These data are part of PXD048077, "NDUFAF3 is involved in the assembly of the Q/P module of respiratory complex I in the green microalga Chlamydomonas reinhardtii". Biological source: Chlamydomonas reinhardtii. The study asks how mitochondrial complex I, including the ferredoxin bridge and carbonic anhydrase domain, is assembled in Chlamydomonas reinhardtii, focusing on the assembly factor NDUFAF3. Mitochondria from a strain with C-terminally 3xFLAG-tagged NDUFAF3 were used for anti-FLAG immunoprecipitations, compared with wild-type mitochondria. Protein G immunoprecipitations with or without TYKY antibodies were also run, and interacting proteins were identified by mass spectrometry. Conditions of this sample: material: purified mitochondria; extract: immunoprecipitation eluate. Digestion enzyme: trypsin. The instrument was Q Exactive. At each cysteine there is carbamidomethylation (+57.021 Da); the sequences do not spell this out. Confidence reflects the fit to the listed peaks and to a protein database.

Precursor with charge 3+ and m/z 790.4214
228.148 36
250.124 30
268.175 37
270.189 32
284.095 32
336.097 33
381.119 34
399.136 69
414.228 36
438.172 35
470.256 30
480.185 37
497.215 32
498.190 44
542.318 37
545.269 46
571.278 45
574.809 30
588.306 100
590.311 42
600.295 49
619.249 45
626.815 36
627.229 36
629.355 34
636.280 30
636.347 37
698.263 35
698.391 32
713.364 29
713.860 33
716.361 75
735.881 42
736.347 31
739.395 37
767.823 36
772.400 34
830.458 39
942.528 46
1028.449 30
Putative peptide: N(deam)QILNLTTDNANILLQIDNAR as its M+1 isotope (0.55)
Measured neutral mass: 2368.242 Da (M+1 peak)
Assignments:
228.148 36 none
250.124 30 none
268.175 37 none
270.189 32 none
284.095 32 none
336.097 33 none
381.119 34 none
399.136 69 none
414.228 36 none
438.172 35 none
470.256 30 b4
480.185 37 none
497.215 32 none
498.190 44 none
542.318 37 none
545.269 46 none
571.278 45 y5-NH3
574.809 30 none
588.306 100 y5
590.311 42 none
600.295 49 none
619.249 45 none
626.815 36 none
627.229 36 none
629.355 34 none
636.280 30 none
636.347 37 none
698.263 35 none
698.391 32 none
713.364 29 none
713.860 33 none
716.361 75 y6
735.881 42 none
736.347 31 none
739.395 37 none
767.823 36 none
772.400 34 none
830.458 39 none
942.528 46 y8
1028.449 30 none